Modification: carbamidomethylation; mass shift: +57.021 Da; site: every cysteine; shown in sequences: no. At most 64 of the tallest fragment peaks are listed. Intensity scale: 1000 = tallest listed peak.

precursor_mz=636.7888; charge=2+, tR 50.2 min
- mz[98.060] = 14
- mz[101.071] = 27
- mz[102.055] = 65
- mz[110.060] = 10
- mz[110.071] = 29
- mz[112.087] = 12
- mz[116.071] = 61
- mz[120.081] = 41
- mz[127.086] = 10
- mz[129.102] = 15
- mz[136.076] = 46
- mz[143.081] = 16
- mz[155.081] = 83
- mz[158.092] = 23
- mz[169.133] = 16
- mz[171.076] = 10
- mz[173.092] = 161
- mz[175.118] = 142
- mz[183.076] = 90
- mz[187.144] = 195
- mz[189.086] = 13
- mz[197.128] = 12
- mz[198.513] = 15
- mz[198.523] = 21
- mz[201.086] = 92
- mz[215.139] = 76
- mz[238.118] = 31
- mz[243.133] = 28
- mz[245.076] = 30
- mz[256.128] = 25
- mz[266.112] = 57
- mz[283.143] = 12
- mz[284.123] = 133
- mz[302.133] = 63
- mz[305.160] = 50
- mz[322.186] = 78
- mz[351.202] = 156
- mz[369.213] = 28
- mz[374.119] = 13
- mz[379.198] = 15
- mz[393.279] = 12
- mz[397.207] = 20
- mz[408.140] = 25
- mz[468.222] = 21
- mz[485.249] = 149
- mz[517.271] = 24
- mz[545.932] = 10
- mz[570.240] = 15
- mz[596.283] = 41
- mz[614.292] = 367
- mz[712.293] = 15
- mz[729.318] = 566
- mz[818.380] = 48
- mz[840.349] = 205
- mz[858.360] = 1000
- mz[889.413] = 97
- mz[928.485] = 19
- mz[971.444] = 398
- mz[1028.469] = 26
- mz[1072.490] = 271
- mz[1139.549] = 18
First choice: EATLEDEYFR
How sure: secure
Modifications: none; Molecular formula: C56H81N13O21; Monoisotopic mass: 1271.5670 Da; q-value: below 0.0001; Protein's organism: Schistosoma mansoni; Residues whose order the peaks leave open: E1-A2
Peak annotations:
mz,ion
102.055,a1
112.087,imm. R-NH3
120.081,imm. F
136.076,imm. Y
158.092,y1-NH3
173.092,a2
175.118,y1
183.076,b2-H2O
187.144,internal TL-CO
197.128,internal TL-H2O
201.086,b2
215.139,internal TL
243.133,internal LE
245.076,internal ED
284.123,b3-H2O
302.133,b3
305.160,y2-NH3
322.186,y2
374.119,internal EDE
397.207,b4-H2O
408.140,internal DEY
468.222,y3-NH3
485.249,y3
596.283,y4-H2O
614.292,y4
712.293,y5-NH3
729.318,y5
840.349,y6-H2O
858.360,y6
971.444,y7
1072.490,y8

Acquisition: The sample is from Schistosoma mansoni. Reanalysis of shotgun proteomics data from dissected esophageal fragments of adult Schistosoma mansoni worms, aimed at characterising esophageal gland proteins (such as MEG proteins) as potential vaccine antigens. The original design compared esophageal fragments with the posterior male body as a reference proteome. Sample details: material: esophageal fragment of adult worm; time: adult, 45 days after mouse infection. Digestion: trypsin. Analysis was carried out on Q Exactive HF.